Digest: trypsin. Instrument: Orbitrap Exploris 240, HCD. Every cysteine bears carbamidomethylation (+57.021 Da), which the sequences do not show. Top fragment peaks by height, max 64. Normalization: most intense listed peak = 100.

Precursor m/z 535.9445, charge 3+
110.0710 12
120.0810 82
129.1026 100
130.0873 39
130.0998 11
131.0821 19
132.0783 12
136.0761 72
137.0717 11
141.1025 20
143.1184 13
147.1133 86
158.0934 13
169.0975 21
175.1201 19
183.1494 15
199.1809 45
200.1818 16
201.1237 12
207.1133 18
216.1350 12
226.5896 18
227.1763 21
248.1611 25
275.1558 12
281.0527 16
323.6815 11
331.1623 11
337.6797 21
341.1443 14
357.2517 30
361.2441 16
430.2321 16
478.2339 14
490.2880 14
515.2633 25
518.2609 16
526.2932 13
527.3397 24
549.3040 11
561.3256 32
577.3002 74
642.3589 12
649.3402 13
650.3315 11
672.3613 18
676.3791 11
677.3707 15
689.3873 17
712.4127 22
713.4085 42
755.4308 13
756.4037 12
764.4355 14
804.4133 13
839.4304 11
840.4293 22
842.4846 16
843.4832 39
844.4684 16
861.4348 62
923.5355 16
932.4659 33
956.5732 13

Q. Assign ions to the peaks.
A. 129.10 is y(1)-H2O | 147.11 is y(1) | 120.08 is immonium F | 577.30 is b(5) | 861.43 is y(8) | 130.09 is y(1)-NH3 | 932.47 is y(9) | 561.33 is y(5) | 248.16 is y(2) | 515.26 is y(10)^2+ | 337.68 is b(6)^2+ | 672.36 is y(6)-NH3 | 689.39 is y(6) | 361.24 is y(3) | 430.23 is b(4) | 490.29 is y(4) | 341.14 is int PAGD | 804.41 is y(7) | 216.14 is b(2) | 549.30 is a(5) | 331.16 is b(3)

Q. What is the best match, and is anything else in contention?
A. SKDVFPAGDQAEITK
Estimated confidence: 0.99
Could also be: none found

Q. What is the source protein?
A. Probable methyltransferase PMT24 (At1g29470, Q6NPR7), residues 197 to 211 (not unique: other genes encoding it, 3).